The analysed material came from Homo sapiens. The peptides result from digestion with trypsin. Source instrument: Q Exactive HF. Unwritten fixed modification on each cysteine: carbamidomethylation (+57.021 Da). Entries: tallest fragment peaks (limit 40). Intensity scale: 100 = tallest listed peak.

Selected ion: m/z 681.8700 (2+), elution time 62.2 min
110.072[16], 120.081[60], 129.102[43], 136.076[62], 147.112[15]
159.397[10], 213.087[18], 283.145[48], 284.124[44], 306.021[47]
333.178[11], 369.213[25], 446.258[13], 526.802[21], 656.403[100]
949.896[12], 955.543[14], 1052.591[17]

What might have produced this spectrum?
YFPDAIPLIGEK (prob. 0.99)

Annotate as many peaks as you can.
y1 +K (147.11), y3 +GE (333.18), y4 +I (446.26), y6 +PL (656.40), y9 +DAI (955.54), y10 +P (1052.59), y10^2 (526.80), y1-18 (129.10), a2 (283.15), PD internal (213.09), PDA internal (284.12), imm F (120.08), imm Y (136.08)

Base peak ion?
At m/z 656.403 the ion is y6, which denotes the last 6 residues (PLIGEK), charge 1+.